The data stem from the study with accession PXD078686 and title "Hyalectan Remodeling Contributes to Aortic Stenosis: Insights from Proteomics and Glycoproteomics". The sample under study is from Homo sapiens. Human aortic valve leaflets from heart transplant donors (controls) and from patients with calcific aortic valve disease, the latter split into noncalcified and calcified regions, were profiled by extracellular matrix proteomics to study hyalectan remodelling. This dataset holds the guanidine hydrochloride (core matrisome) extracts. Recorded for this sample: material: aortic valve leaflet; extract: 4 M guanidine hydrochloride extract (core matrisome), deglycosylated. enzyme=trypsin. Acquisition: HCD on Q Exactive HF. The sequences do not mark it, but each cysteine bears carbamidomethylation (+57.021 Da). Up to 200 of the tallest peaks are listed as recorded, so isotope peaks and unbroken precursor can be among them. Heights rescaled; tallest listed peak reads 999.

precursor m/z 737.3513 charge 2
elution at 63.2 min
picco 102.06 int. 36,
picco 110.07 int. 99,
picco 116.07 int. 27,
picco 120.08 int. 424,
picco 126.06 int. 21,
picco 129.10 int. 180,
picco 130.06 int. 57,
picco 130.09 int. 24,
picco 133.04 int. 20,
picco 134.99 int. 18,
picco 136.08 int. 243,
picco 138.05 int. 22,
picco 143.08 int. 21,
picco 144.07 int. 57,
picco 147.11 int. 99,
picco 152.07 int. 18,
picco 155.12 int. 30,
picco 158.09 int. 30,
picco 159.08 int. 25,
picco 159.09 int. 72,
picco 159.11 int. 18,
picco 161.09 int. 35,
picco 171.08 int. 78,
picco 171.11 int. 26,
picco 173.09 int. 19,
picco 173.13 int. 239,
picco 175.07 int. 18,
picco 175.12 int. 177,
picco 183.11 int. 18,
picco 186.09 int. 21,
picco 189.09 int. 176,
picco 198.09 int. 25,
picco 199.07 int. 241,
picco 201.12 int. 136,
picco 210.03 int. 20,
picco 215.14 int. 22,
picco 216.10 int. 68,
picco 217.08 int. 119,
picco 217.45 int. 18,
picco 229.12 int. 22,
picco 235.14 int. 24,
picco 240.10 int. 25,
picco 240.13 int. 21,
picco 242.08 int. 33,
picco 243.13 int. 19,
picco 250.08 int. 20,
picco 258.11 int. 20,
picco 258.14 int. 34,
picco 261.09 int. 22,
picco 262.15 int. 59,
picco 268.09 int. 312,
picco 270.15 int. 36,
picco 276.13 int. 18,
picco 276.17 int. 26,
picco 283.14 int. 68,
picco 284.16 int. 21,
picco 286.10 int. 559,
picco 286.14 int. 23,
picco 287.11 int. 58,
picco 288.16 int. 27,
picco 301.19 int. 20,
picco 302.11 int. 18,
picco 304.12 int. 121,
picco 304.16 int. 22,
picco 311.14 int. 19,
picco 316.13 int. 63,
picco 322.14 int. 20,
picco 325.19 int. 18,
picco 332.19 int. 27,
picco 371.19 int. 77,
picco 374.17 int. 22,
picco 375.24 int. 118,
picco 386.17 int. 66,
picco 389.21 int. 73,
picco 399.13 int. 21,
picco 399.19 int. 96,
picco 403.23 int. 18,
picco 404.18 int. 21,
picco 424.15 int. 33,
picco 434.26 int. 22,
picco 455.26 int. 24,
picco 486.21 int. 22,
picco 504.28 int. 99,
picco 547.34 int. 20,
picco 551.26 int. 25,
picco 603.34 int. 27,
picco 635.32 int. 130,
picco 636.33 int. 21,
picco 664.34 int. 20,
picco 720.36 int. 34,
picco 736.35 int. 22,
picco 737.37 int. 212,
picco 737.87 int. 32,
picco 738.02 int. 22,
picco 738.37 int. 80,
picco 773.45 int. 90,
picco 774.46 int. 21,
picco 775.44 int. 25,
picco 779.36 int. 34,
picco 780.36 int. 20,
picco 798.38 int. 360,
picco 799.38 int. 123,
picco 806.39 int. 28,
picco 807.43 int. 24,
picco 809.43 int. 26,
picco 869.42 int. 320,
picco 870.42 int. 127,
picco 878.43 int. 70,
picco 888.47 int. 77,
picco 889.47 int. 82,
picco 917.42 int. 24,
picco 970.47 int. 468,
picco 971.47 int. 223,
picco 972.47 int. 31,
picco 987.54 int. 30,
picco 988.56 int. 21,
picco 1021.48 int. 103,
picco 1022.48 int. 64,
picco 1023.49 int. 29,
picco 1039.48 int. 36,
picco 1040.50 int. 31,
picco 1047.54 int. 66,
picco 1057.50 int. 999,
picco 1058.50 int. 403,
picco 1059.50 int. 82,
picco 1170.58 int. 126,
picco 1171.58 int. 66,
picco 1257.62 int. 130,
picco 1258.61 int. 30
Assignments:
- 102.06: imm(E)
- 136.08: imm(Y)
- 158.09: y(1)-NH3
- 173.09: int. TA
- 173.13: int. SI-CO
- 175.12: y(1)
- 183.11: int. SI-H2O
- 189.09: a(2)
- 199.07: b(2)-H2O
- 201.12: int. SI
- 215.14: int. EL-CO
- 217.08: b(2)
- 243.13: int. EL
- 261.09: int. ME
- 262.15: y(2)
- 270.15: int. SIS-H2O
- 286.10: b(3)-H2O
- 287.11: b(3)-H2O 13C
- 288.16: int. SIS
- 374.17: int. MEL
- 375.24: y(3)
- 399.19: b(4)-H2O
- 424.15: int. YME
- 486.21: b(5)-H2O
- 504.28: y(4)
- 635.32: y(5)
- 636.33: y(5) 13C
- 798.38: y(6)
- 799.38: y(6) 13C
- 869.42: y(7)
- 870.42: y(7) 13C
- 970.47: y(8)
- 971.47: y(8) 13C
- 1039.48: y(9)-H2O
- 1057.50: y(9)
- 1058.50: y(9) 13C
- 1059.50: y(9) 13C2
- 1170.58: y(10)
- 1171.58: y(10) 13C
- 1257.62: y(11)
Putative peptide: DTSISTAYMELSR (secure)
Molecular formula: C61H100N16O24S
Theoretical neutral mass: 1472.6817 Da
Explained intensity: 59%
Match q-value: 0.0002
Observed mass: 1472.688 Da
Order taken from the database: D1-T2